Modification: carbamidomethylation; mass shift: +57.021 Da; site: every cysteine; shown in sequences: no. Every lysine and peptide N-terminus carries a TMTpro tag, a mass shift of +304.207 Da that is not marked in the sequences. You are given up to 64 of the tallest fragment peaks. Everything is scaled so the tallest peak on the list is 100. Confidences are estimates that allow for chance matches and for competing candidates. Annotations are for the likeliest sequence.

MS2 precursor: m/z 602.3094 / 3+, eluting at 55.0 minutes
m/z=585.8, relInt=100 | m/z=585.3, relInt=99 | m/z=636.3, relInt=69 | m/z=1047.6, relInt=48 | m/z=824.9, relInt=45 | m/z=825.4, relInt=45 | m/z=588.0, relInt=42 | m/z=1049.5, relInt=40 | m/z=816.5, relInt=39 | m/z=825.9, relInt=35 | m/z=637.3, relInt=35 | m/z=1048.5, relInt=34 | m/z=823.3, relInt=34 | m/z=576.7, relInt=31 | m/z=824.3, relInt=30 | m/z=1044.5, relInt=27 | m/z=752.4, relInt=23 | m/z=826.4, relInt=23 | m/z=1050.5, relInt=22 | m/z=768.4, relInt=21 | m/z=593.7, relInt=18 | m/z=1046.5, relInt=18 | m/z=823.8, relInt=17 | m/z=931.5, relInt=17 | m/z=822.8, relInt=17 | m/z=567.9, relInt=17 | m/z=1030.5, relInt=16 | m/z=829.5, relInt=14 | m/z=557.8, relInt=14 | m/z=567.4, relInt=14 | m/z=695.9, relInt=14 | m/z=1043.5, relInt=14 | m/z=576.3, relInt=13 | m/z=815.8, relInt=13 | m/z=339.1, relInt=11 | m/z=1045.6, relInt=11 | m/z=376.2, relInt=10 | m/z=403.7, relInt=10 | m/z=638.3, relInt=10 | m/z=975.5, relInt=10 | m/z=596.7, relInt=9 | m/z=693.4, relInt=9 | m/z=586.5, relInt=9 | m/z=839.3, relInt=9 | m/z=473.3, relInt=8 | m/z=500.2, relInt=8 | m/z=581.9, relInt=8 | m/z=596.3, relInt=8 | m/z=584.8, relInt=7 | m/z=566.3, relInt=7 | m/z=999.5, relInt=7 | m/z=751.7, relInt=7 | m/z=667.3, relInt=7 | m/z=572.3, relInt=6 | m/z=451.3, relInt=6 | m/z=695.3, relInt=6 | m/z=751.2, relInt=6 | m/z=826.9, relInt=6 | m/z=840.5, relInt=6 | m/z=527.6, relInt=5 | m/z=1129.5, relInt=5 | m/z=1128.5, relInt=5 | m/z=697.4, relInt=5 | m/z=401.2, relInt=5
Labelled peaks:
mz,ion
473.3,y4
636.3,y5
751.2,y6
376.2,y6++
999.5,y8
500.2,y8++
1128.5,y9
339.1,b3++
403.7,b4++
585.3,b7++
695.3,b9++
752.4,b10++
815.8,b11++
576.3,b7-H2O++
596.7,precursor-H2O+++
637.3,y5 isotope
Candidates:
  TRDETFDYGLQR (confidence 99%)
Mods: only the fixed ones; Formula: C72[13C]7H122N20[15N]2O26; Precursor mass error: -0.7 ppm; Bonds covered: 8 of 11; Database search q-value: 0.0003; Protein: Transcriptional regulator, TetR family (KY5_4154c, A0A291QC21); Neutral mass: 1803.906 Da

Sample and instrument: In terms of species, the sample is from Streptomyces formicae. Sample conditions: material: whole-cell biomass; medium: SFM agar; time: 5 days growth. Proteins were digested with trypsin. Spectra were recorded on Orbitrap Eclipse using CID fragmentation. Fragment m/z values are accurate only to about 0.5.